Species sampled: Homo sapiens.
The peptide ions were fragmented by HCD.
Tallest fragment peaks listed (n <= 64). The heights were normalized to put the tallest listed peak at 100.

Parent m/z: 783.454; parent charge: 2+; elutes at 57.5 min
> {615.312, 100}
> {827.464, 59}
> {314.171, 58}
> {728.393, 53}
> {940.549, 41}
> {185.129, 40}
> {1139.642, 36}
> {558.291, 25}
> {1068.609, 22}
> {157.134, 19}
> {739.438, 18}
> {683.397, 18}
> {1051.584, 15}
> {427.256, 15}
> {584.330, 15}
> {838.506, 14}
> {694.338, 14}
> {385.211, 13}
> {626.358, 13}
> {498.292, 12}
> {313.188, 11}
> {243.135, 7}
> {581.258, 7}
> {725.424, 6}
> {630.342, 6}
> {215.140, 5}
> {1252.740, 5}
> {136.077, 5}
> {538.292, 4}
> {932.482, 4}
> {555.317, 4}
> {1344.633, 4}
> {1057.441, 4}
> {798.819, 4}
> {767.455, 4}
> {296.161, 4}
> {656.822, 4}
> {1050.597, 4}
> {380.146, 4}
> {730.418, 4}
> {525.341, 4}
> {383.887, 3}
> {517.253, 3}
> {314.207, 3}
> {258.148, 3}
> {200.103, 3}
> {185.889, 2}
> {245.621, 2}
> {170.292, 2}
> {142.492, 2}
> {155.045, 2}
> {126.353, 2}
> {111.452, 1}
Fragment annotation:
558.291  y5
615.312  y6 +G
728.393  y7 +L
827.464  y8 +V
940.549  y9 +I
1068.609  y10 +Q
1139.642  y11 +A
1252.740  y12 +I
185.129  b2 +AL
314.171  b3 +E
427.256  b4 +I
498.292  b5 +A
626.358  b6 +Q
739.438  b7 +I
838.506  b8 +V
258.148  y2-NH3
1050.597  y10-H2O
1051.584  y10-NH3
296.161  b3-H2O
157.134  a2
200.103  int(AQ)
215.140  int(LE-CO)
243.135  int(LE)
313.188  int(IAQ)
Best match: ALEIAQIVLGPDAQK
Certainty: 99%
Mods: none; Chemical formula: C70H120N18O22; Share of listed intensity explained: 80%; Protein match: Protein FAM200C (FAM200C, Q8IZ13); Observed mass: 1564.893 Da; Order taken from the database: A1-L2, P11-K15